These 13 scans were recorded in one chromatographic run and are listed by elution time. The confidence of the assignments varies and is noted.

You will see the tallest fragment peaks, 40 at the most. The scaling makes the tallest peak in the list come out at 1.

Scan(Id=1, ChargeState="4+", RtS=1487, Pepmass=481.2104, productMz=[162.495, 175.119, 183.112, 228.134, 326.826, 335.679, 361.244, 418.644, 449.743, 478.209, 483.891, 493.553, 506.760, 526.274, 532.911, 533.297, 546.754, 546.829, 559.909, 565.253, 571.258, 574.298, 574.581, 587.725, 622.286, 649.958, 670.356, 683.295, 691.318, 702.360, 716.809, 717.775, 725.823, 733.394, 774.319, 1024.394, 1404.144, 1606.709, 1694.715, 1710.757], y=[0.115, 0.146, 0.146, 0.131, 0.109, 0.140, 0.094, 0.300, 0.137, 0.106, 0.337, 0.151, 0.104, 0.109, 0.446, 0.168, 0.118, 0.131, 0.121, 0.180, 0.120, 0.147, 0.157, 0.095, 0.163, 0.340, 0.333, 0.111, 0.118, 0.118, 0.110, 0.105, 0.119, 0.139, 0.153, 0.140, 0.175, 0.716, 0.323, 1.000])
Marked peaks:
  361.244 y(3)
  533.297 y(5)
  670.356 y(6)
  335.679 y(6)++
  622.286 y(11)++
  774.319 y(13)++
  1694.715 y(14)
  228.134 b(2)
  1710.757 y(15)-H3PO4
Call: LNFS[Phospho]HGSHEYHGDTIK [moderate]; or LNFSHGS[Phospho]HEYHGDTIK [very low]; or LNFSHGSHEY[Phospho]HGDTIK [very low]

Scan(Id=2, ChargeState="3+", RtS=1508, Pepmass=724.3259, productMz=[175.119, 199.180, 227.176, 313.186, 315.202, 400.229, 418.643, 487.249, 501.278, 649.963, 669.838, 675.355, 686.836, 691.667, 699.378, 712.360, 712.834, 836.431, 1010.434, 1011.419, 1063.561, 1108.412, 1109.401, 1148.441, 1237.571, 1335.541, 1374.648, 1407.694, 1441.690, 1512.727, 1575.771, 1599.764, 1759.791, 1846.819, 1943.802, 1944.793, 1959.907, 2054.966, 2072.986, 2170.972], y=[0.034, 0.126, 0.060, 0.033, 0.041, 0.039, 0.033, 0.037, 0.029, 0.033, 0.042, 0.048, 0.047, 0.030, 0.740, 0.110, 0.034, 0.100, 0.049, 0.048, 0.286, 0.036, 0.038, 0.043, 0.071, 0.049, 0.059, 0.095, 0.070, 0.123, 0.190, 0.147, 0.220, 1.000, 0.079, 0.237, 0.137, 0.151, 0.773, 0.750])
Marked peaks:
  175.119 y(1)
  400.229 y(3)
  501.278 y(4)
  699.378 y(6)
  836.431 y(7)
  1063.561 y(10)
  686.836 y(13)++
  1944.793 y(18)
  227.176 b(2)
  1108.412 b(10)
  1335.541 b(13)
  1441.690 y(14)-H3PO4
  1512.727 y(15)-H3PO4
  1599.764 y(16)-H3PO4
  1759.791 y(17)-H3PO4
  1846.819 y(18)-H3PO4
  1959.907 y(19)-H3PO4
  1010.434 b(10)-H3PO4
  1237.571 b(13)-H3PO4
  199.180 a(2)
  691.667 precursor-H3PO4+++
  2170.972 precursor
Call: LLSC[Carbamidomethyl]SAS[Phospho]HGDVGAHPTTPQR [high]; or LLSC[Carbamidomethyl]S[Phospho]ASHGDVGAHPTTPQR [very low]
Mods: carbamidomethylation on C4 and phosphorylation on S7
Molecular formula: C86H140N29O33PS
Share of listed intensity explained: 70%

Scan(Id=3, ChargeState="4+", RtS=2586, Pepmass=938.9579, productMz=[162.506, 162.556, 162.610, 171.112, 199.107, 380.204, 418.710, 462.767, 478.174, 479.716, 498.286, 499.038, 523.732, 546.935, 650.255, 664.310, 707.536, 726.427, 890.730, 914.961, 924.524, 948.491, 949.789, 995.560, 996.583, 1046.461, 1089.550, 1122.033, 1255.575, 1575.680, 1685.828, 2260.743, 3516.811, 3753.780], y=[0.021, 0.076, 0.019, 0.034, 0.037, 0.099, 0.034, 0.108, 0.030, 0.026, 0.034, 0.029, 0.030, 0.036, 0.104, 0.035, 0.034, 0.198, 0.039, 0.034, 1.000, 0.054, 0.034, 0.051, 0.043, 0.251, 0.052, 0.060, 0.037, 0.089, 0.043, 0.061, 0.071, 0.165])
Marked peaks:
  726.427 y(7)
  924.524 y(9)
  462.767 y(9)++
  995.560 y(10)
  498.286 y(10)++
  1089.550 y(22)++
  478.174 b(4)
  1046.461 b(10)
  523.732 b(10)++
  1575.680 b(15)
  380.204 b(4)-H3PO4
  948.491 b(10)-H3PO4
  664.310 b(13)-H2O++
  171.112 int(AV)
  199.107 int(PT)
Call: RGPS[Phospho]PEVTAAPTTETPSKPSAVNEDSAAPTPTRPAGK [low]

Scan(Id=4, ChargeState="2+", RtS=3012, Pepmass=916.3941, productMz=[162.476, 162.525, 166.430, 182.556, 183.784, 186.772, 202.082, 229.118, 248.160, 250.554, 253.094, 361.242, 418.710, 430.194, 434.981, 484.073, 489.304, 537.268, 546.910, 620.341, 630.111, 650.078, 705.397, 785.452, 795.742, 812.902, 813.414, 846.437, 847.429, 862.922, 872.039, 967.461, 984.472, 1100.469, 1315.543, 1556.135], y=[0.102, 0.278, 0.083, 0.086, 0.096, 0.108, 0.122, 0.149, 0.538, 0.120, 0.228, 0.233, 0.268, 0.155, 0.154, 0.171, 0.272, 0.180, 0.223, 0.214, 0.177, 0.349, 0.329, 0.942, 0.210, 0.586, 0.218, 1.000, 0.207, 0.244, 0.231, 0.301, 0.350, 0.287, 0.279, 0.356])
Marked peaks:
  248.160 y(2)
  361.242 y(3)
  489.304 y(4)
  620.341 y(5)
  846.437 y(7)
  1100.469 y(9)
  1315.543 y(11)
  229.118 b(2)
  430.194 b(4)
Call: LDNSSSQSS[Phospho]PEMQITK [moderate]; or LDNSSSQS[Phospho]SPEMQITK [very low]

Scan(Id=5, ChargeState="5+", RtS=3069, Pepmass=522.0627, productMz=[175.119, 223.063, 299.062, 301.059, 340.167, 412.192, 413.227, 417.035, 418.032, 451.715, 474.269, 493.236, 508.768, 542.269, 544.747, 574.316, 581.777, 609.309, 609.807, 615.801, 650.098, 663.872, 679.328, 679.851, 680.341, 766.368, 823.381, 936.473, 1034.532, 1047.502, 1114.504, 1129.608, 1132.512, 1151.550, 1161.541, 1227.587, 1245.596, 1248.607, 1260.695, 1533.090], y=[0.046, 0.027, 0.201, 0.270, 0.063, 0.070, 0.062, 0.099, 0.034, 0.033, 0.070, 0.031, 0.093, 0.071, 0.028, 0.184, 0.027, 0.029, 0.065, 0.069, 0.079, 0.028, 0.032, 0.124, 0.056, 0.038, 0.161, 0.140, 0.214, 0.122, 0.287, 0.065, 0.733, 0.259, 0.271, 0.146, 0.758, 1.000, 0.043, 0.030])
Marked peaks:
  175.119 y(1)
  413.227 y(3)
  542.269 y(4)
  679.328 y(5)
  340.167 y(5)++
  766.368 y(6)
  823.381 y(7)
  412.192 y(7)++
  936.473 y(8)
  1151.550 y(10)
  1248.607 y(11)
  451.715 b(8)++
  1132.512 b(10)
  1245.596 b(11)
  679.851 b(12)++
  1047.502 y(9)-NH3
  615.801 y(11)-H2O++
  493.236 b(9)-H2O++
  1034.532 b(10)-H3PO4
  1114.504 b(10)-H2O
  1227.587 b(11)-H2O
  574.316 b(11)-H3PO4++
  1260.695 b(12)-H3PO4
Call: RSS[Phospho]ALVAHTELLPSQLGSHETHR [low]; or RS[Phospho]SALVAHTELLPSQLGSHETHR [low]

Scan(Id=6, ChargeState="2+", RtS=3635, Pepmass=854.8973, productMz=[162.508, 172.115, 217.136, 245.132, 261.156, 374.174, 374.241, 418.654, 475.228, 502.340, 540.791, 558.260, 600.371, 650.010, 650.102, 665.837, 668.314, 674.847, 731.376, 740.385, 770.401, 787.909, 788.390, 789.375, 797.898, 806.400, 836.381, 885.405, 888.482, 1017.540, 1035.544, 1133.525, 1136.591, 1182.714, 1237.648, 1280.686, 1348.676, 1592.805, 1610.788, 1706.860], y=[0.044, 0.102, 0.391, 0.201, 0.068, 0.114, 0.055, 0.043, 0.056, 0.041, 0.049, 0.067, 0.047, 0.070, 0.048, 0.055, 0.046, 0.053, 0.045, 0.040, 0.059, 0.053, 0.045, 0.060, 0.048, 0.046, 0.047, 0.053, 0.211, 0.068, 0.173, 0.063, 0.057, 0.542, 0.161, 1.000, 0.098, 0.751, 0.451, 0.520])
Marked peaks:
  261.156 y(2)
  374.241 y(3)
  502.340 y(4)
  885.405 y(7)
  1133.525 y(9)
  668.314 y(11)++
  789.375 y(13)++
  245.132 b(2)
  374.174 b(3)
  888.482 y(8)-H3PO4
  1035.544 y(9)-H3PO4
  1136.591 y(10)-H3PO4
  1237.648 y(11)-H3PO4
  740.385 y(13)-H3PO4++
  558.260 b(5)-H2O
  217.136 a(2)
Call: MLETTFTS[Phospho]SEKLNK [low]; or MLETTFTSS[Phospho]EKLNK [low]

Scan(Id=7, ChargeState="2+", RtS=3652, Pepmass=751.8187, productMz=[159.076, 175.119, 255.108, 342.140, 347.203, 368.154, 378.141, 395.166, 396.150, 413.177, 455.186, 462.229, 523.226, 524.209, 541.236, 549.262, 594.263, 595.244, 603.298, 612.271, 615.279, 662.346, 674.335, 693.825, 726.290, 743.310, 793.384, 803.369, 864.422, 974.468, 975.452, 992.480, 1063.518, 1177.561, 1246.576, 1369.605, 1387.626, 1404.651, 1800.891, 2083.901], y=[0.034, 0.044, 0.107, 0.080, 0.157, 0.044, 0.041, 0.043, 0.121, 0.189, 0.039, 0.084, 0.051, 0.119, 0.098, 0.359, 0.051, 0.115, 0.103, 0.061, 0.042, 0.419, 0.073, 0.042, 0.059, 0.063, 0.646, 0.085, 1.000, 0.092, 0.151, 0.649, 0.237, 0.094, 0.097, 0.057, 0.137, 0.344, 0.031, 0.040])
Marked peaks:
  175.119 y(1)
  347.203 y(3)
  462.229 y(4)
  549.262 y(5)
  662.346 y(6)
  793.384 y(7)
  864.422 y(8)
  992.480 y(9)
  1063.518 y(10)
  1177.561 y(11)
  159.076 b(2)
  974.468 y(9)-H2O
  975.452 y(9)-NH3
  1246.576 y(12)-H3PO4
  342.140 b(4)-H3PO4
  413.177 b(5)-H3PO4
  541.236 b(6)-H3PO4
  612.271 b(7)-H3PO4
  743.310 precursor-NH3++
Call: TGS[Phospho]NAQAMLSDTAR [high]; or T[Phospho]GSNAQAMLSDTAR [very low]
Mods: phosphorylation on S3
Molecular formula: C55H96N19O26PS
Share of listed intensity explained: 72%

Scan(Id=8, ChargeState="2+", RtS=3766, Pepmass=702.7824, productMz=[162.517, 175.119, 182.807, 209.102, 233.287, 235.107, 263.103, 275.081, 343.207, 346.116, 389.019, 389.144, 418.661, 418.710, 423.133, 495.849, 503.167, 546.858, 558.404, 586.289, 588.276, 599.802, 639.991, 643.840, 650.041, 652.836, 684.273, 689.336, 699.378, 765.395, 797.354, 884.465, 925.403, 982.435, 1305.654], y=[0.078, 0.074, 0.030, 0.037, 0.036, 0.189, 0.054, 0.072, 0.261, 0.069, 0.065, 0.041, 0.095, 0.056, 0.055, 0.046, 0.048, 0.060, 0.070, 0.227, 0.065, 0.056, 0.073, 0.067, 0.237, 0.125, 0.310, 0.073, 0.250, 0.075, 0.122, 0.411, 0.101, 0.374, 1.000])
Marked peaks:
  175.119 y(1)
  343.207 y(3)
  684.273 y(6)
  797.354 y(7)
  982.435 y(10)
  263.103 b(2)
  423.133 b(3)
  586.289 y(6)-H3PO4
  699.378 y(7)-H3PO4
  884.465 y(10)-H3PO4
  235.107 a(2)
  275.081 int(C[Carbamidomethyl]GG)
  346.116 int(C[Carbamidomethyl]GGA)
Call: DFC[Carbamidomethyl]GGALSSS[Phospho]PAR [moderate]; or DFC[Carbamidomethyl]GGALSS[Phospho]SPAR [very low]; or DFC[Carbamidomethyl]GGALS[Phospho]SSPAR [very low]

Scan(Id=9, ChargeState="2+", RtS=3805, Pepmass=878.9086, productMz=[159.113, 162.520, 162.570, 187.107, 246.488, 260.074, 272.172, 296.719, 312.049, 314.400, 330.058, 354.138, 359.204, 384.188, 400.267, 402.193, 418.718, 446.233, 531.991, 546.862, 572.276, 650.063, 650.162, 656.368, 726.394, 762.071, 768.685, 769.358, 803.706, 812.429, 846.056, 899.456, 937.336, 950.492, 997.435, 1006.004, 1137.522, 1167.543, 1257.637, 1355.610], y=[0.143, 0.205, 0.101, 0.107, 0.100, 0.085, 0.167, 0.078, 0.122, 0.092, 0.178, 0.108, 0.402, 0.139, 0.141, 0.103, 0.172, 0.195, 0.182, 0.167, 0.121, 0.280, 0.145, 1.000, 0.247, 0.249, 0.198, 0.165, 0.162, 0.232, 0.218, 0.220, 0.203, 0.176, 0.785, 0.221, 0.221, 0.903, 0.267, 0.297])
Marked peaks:
  272.172 y(2)
  359.204 y(3)
  446.233 y(4)
  656.368 y(6)
  997.435 y(9)
  1167.543 y(11)
  1355.610 y(13)
  187.107 b(2)
  402.193 b(5)
  812.429 y(8)-H3PO4
  899.456 y(9)-H3PO4
  1257.637 y(13)-H3PO4
  384.188 b(5)-H2O
  572.276 b(7)-H2O
  159.113 a(2)
Call: SVSGASTGLSSS[Phospho]PLSSPR [high]; or SVSGASTGLSS[Phospho]SPLSSPR [very low]
Mods: phosphorylation on S12
Molecular formula: C68H118N21O31P
Share of listed intensity explained: 55%

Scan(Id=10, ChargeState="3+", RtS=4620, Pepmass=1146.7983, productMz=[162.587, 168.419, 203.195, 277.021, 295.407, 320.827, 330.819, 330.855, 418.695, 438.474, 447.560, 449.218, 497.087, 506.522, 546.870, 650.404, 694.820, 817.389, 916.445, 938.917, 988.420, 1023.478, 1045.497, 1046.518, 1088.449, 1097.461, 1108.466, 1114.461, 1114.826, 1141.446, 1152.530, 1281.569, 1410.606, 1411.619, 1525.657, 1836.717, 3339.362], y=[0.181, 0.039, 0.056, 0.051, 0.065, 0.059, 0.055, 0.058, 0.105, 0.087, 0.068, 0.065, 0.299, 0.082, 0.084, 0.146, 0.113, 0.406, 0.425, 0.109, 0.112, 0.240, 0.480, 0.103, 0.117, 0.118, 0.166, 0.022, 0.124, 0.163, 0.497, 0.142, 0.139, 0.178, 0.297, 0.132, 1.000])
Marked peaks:
  817.389 y(7)
  916.445 y(8)
  1045.497 y(9)
  694.820 y(12)++
  1023.478 b(8)
  1152.530 b(9)
  1281.569 b(10)
  1410.606 b(11)
  1525.657 b(12)
  1411.619 b(11) 13C
Call: [Gln->pyro-Glu]-QQEQQRELEEEDENS[Phospho]DDEVEVDSHTMVK [high]
Mods: cyclisation to pyroglutamate on the N-terminus and phosphorylation on S15
Molecular formula: C134H209N38O64PS
Share of listed intensity explained: 44%

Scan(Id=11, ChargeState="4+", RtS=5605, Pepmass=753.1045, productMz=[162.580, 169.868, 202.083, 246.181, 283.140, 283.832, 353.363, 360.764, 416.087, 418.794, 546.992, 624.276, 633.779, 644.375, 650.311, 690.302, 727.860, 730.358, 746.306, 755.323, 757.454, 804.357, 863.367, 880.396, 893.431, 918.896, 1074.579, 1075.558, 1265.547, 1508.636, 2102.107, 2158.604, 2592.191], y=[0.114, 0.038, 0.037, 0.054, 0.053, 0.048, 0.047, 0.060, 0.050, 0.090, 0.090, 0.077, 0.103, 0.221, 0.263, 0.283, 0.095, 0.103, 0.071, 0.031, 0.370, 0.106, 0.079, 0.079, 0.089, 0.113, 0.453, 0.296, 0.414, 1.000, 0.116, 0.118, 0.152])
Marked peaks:
  246.181 y(2)
  644.375 y(6)
  757.454 y(7)
  1074.579 y(10)
  730.358 b(7)
  893.431 b(8)
  1265.547 b(11)
  690.302 b(12)++
  1508.636 b(13)
  804.357 b(14)++
  918.896 b(17)++
  624.276 b(11)-H2O++
  746.306 b(13)-NH3++
Call: HIDGAHVYENENEVGDGVDAMINQGVVK [high]
Mods: none
Molecular formula: C127H197N37O46S
Share of listed intensity explained: 63%

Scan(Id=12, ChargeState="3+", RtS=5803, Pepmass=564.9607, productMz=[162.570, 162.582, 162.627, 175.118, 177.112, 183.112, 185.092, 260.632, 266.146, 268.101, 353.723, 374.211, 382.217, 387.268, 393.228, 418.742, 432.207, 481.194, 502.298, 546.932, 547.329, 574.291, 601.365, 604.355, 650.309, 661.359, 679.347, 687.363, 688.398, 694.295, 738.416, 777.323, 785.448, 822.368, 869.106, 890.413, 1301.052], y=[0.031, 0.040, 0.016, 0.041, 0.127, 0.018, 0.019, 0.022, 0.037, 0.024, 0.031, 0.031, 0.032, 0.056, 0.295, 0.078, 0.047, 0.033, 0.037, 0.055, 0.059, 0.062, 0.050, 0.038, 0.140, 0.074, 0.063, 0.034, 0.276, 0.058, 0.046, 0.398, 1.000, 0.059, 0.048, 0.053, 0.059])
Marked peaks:
  175.118 y(1)
  387.268 y(3)
  502.298 y(4)
  601.365 y(5)
  688.398 y(6)
  785.448 y(7)
  393.228 y(7)++
  694.295 b(6)
  382.217 b(4)-H3PO4
  777.323 b(7)-H2O
  890.413 b(8)-H2O
  661.359 b(13)-H3PO4++
  185.092 int(PS)
Call: RGS[Phospho]VVDTIPSVDLVR [very high]
Mods: phosphorylation on S3
Molecular formula: C69H122N21O26P
Share of listed intensity explained: 67%

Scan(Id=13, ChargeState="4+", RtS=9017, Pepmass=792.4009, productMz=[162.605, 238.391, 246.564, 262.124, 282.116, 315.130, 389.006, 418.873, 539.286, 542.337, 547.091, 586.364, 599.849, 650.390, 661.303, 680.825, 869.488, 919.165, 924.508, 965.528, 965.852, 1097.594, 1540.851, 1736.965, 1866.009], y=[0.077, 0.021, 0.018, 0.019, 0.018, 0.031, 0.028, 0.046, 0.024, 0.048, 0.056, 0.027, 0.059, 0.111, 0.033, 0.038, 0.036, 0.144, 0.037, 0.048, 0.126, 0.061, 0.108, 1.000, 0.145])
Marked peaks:
  924.508 y(16)-H3PO4++
Call: TFQLC[Carbamidomethyl]VEGKTGEVPIIAPS[Phospho]MWTRPQIK [very low]; or TFQLC[Carbamidomethyl]VEGKTGEVPIIAPSMWT[Phospho]RPQIK [very low]

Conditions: The sample under study is from Carassius carassius. Brain tissue lysed, acetone-precipitated, reduced, alkylated and trypsin-digested; phosphopeptides enriched on TiO2; nano-LC C18 50 cm, 180 min gradient; Q Exactive data-dependent top-10 HCD, label-free quantitation. The digestion used trypsin. Instrument | Q Exactive.